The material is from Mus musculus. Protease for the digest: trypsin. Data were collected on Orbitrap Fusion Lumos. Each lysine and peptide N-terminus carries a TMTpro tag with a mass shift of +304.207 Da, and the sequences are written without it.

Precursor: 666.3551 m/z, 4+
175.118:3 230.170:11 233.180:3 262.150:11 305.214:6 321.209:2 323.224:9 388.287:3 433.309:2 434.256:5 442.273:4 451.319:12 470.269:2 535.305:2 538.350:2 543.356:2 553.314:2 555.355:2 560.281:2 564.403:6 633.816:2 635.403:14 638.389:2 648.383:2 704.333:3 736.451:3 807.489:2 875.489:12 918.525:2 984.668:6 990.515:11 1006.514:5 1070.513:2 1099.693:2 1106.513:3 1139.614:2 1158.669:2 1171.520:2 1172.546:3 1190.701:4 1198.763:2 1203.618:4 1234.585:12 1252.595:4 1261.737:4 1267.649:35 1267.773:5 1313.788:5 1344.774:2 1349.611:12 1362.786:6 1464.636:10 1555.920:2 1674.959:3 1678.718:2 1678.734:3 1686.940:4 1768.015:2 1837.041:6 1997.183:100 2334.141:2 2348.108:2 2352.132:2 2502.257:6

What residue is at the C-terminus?
Lysine [K].

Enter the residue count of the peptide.
15 residues.

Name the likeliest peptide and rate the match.
  RVAEDDEDDDVDTKK (prob. 99%)

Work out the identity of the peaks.
  451.319 y1
  984.668 y3
  1099.693 y4
  1198.763 y5
  1313.788 y6
  875.489 b5
  990.515 b6
  560.281 b7++
  1234.585 b8
  1349.611 b9
  1464.636 b10
  1678.734 b12
  433.309 y1-H2O
  543.356 b2-NH3
  305.214 intact tag

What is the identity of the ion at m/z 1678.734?
The signal at m/z 1678.734 corresponds to b12, namely the first 12 residues (RVAEDDEDDDVD), charge 1+.